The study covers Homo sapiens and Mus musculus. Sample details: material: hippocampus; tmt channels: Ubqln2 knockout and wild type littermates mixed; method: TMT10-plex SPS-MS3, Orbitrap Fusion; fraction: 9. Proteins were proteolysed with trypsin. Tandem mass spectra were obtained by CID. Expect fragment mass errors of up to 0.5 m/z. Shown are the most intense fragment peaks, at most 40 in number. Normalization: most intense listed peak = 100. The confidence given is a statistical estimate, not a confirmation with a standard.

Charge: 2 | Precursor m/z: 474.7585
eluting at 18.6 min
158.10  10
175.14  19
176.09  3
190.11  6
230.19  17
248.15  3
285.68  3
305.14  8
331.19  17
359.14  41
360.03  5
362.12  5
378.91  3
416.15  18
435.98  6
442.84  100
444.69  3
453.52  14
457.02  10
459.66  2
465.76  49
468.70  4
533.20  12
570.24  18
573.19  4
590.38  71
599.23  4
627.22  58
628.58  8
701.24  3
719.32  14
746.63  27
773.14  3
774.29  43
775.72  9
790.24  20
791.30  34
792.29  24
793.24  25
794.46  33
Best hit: (+229.16)-EGPGGFR
Confidence: near certain, 99%
Chemical formula: C39[13C]4H66N11[15N]O12; Calculated mass: 947.5028 Da; Error: -0.3 ppm; Share of listed intensity explained: 50%; Bond coverage: 5 of 6; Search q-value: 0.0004; Measured neutral mass: 947.502 Da
Matched peaks: 158.10 [y(1)-17] | 175.14 [y(1)] | 305.14 [y(2)-17] | 331.19 [a(1)] | 359.14 [b(1)] | 360.03 [b(1) M+1] | 362.12 [y(3)-17] | 416.15 [b(2)] | 465.76 [precursor-18(2+)] | 533.20 [y(5)] | 570.24 [b(4)] | 573.19 [y(6)-17] | 590.38 [y(6)] | 599.23 [a(5)] | 627.22 [b(5)] | 774.29 [b(6)]